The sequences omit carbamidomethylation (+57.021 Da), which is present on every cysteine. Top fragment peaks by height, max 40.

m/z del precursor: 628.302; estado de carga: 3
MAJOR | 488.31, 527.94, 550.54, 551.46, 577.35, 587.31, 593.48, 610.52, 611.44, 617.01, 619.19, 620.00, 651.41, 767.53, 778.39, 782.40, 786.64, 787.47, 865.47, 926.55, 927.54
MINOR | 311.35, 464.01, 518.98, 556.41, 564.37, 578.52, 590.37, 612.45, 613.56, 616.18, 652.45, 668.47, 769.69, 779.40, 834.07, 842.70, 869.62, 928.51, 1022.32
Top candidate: TDEQKKEELMSAMTNK [90%]
Modified residues: none; Monoisotopic mass: 1881.8812 Da; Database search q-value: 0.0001; Observed mass: 1881.884 Da; Residues the ladder does not order: T1-D2, Q4-K6, E7-L9, A12-K16
Assigned peaks: 564.37 y5, 651.41 y6 +S, 782.40 y7 +M, 577.35 y10 2+ +EEL, 769.69 y13 2+ +QKK, 834.07 y14 2+ +E, 556.41 y14 3+, 617.01 b10 2+, 652.45 y6 M+1

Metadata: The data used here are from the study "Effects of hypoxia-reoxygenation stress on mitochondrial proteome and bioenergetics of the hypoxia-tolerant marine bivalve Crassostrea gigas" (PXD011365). Source species: Magallana gigas. Sample conditions: material: gill mitochondria; extract: phosphoprotein-enriched mitochondrial proteins. Proteins were digested with trypsin. Fragment tolerance: 0.5 m/z.